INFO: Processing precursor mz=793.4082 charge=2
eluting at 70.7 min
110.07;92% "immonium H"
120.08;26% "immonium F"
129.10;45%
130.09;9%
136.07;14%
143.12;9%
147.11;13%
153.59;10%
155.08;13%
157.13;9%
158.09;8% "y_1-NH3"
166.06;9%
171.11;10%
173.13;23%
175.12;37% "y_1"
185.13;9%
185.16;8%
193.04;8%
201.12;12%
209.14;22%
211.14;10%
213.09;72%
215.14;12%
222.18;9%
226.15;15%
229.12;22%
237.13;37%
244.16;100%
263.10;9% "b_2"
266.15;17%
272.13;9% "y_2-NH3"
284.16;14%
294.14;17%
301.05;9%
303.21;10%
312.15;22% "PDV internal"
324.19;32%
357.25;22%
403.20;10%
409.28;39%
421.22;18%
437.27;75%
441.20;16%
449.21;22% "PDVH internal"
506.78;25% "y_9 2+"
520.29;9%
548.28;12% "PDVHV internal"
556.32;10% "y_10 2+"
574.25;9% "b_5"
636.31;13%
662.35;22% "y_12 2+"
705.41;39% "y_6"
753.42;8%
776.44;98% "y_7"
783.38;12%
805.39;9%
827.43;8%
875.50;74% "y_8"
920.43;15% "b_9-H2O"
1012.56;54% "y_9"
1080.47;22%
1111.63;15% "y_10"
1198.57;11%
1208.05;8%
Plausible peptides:
* FDPDVHVAGVLFNR, probability 0.99
Mods: none
Formula: C73H108N20O20
Calculated monoisotopic mass: 1584.8049 Da
Precursor mass error: -1.9 ppm
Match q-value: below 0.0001
Source protein: Cobyrinate a,c-diamide synthase (cbiA, A0A0K2GBA6)
Organism: Nitrospira moscoviensis
Precursor neutral mass: 1584.802 Da
Order not fixed by the main ion series: F1-D2, P3-D4, G9-N13

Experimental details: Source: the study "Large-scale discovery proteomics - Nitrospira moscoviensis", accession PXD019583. Sample origin: Nitrospira moscoviensis. Sample conditions: run type: fraction series; strain: M-1; genome: NZ_CP011801.1; material: cells; medium: NOB mineral salts medium with nitrite; setting: membrane bioreactor, steady state; extract: soluble protein fraction, high pH reversed-phase fractionated; fraction: high pH fraction 6. Proteolysis was carried out with trypsin. The instrument in this experiment was Q Exactive.